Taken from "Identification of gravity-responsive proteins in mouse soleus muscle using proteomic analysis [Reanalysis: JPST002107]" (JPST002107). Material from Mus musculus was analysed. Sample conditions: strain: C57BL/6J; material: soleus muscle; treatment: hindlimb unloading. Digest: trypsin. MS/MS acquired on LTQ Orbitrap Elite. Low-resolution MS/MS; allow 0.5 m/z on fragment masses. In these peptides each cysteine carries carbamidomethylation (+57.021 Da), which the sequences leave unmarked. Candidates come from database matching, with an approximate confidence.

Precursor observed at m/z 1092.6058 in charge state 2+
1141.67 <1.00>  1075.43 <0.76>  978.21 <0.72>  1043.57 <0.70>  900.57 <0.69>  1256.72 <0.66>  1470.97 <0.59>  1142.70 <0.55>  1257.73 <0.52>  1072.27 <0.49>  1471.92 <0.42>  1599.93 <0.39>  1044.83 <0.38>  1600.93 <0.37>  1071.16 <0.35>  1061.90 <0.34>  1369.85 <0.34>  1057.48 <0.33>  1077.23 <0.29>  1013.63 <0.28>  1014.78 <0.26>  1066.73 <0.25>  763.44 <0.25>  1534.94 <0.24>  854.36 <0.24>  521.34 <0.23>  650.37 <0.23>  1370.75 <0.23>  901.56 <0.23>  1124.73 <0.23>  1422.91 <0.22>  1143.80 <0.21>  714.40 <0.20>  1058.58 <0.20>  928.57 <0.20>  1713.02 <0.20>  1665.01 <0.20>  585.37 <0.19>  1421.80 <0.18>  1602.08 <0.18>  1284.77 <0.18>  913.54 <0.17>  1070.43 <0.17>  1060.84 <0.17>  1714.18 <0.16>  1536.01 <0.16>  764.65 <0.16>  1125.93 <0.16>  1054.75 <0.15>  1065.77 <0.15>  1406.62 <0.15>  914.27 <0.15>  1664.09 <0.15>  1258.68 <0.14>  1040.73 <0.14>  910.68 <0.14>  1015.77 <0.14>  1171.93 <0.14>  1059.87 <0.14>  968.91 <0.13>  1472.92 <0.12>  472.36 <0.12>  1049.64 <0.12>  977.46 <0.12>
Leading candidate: TEKLLETIDQLHLEFAKR
Match probability: 99%
Formula: C98H162N26O30
Precursor error: +0.9 ppm
Backbone bonds with an ion: 12 of 17
Protein: Alpha-actinin-2 (Actn2, Q9JI91)
Protein positions: 507-524
Organism: Mus musculus
Fragment matches:
- b4, 472.36
- y4, 521.34
- b5, 585.37
- y5, 650.37
- b6, 714.40
- y6, 763.44
- y7, 900.57
- y7 isotope, 901.56
- b8-H2O, 910.68
- y15^2, 913.54
- b8, 928.57
- y8, 1013.63
- b9, 1043.57
- y9, 1141.67
- y9 isotope, 1142.70
- y10, 1256.72
- y10 isotope, 1257.73
- b11, 1284.77
- y11, 1369.85
- y11 isotope, 1370.75
- b12, 1421.80
- y12, 1470.97
- y12 isotope, 1471.92
- b13, 1534.94
- b13 isotope, 1536.01
- y13, 1599.93
- y13 isotope, 1600.93
- y14, 1713.02
- y14 isotope, 1714.18